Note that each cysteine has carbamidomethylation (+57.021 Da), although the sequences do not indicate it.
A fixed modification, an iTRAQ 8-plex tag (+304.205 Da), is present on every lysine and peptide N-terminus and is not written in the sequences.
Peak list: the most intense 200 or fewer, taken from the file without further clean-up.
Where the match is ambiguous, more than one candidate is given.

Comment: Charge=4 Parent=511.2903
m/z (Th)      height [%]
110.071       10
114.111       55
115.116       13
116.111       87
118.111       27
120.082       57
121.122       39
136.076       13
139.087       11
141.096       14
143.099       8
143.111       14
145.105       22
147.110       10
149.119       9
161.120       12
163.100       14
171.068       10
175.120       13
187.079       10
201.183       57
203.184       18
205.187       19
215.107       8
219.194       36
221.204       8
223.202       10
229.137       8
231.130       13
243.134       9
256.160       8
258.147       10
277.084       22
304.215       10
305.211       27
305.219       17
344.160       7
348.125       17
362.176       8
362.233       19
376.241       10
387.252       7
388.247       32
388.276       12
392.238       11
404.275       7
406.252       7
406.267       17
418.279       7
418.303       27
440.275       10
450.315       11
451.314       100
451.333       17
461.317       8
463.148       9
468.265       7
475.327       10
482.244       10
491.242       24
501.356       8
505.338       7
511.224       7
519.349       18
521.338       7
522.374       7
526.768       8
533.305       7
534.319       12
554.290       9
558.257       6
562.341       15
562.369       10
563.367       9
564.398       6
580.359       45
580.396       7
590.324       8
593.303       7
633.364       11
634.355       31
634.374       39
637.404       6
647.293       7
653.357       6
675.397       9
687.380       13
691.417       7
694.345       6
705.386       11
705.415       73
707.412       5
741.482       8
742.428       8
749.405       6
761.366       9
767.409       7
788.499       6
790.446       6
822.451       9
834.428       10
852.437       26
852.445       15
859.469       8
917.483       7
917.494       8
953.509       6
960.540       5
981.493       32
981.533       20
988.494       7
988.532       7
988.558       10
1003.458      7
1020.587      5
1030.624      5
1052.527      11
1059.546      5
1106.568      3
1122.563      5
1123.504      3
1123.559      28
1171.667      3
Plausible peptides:
- TLDAM(+15.99)EAALLLEK: secure
Molecular formula: C76[13C]14H156N20[15N]2O28S
Theoretical neutral mass: 2041.1591 Da
Mass error: -13.2 ppm
Intensity explained: 38%
Bond coverage: 10 of 12
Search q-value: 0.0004
Residues the ladder does not order: none
Fragment annotation: 114.111 reporter ion | 115.116 reporter ion | 116.111 reporter ion | 118.111 reporter ion | 121.122 reporter ion | 305.211 whole tag | 348.125 AM(+15.99)E internal | 406.267 b1 | 451.314 y1 | 463.148 DAM(+15.99)E internal | 519.349 b2 | 562.341 y2-H2O | 580.359 y2 | 634.374 b3 | 705.415 b4 | 834.428 b5-H2O | 852.445 b5 | 917.494 b6-CH4SO | 981.493 b6 | 988.532 b7-CH4SO | 1052.527 b7 | 1123.559 b8

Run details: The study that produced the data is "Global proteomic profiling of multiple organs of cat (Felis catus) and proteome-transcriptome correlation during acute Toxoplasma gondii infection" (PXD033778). Species sampled: Felis catus. The enzyme used for digestion was trypsin. Mass spectrometer: TripleTOF 5600.